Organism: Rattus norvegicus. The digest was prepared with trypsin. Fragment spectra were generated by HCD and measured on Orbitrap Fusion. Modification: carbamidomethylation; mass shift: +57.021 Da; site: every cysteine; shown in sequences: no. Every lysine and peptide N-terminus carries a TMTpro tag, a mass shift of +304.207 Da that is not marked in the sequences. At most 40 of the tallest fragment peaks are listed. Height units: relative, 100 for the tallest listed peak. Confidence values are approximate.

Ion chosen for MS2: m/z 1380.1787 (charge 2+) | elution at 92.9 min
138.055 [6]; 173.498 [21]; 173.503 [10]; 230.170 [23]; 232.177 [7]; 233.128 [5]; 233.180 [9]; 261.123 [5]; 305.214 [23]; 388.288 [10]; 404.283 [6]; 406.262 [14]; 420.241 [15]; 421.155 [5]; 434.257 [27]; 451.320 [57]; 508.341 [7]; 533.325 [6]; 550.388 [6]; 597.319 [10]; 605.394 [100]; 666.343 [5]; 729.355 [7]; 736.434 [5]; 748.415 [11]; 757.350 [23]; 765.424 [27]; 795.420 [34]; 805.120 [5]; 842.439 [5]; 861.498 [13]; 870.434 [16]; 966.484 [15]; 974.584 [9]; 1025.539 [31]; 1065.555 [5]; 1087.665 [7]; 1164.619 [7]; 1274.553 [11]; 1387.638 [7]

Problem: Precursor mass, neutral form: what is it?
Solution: Taking the proton mass 1.00728 off the m/z and then multiplying by 2 gives 2758.343 Da.

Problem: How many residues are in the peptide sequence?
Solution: Residues: 18.

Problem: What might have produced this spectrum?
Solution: EYCISSDDLFSLPYCPGK - 99%

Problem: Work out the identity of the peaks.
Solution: internal PY-CO at 233.128, internal PY at 261.123, cleaved tag at 305.214, a1 at 406.262, internal PYC at 421.155, b1 at 434.257, y1 at 451.320, y2 at 508.341, b2 at 597.319, y3 at 605.394, a3 at 729.355, b3 at 757.350, y4 at 765.424, a4 at 842.439, b4 at 870.434, y6 at 1025.539, b8 at 1274.553, b9 at 1387.638

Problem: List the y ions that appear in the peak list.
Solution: y1, y2, y3, y4 and y6.